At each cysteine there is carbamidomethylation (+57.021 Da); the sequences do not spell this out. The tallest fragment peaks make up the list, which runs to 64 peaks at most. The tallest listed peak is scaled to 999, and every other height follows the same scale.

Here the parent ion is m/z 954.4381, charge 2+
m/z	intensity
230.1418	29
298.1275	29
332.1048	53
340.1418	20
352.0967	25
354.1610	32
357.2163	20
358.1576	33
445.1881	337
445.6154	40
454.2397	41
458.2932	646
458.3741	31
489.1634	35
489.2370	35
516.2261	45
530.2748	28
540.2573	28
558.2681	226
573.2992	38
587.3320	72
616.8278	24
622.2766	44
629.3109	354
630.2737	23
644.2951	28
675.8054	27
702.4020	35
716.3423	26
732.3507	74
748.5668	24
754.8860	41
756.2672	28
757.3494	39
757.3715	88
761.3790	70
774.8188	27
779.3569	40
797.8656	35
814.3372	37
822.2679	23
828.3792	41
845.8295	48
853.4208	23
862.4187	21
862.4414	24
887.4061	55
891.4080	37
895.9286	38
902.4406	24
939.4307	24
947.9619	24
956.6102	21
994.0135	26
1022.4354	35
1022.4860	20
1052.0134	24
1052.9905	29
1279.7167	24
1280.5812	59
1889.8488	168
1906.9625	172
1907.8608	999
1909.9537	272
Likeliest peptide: SDIEIAQECEM(ox)QPITK (90%)
Formula: C78H130N20O31S2
Share of listed intensity explained: 56%
Backbone bonds with an ion: 7 of 15
Peak labels:
- int DIE, 358.1576
- b4, 445.1881
- y4, 458.2932
- b5-H2O, 540.2573
- b5, 558.2681
- b6, 629.3109
- y11²⁺, 675.8054
- y12²⁺, 732.3507
- b7, 757.3715
- y14²⁺, 853.4208
- y7, 862.4414
- p, 1907.8608

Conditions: The protease here was trypsin.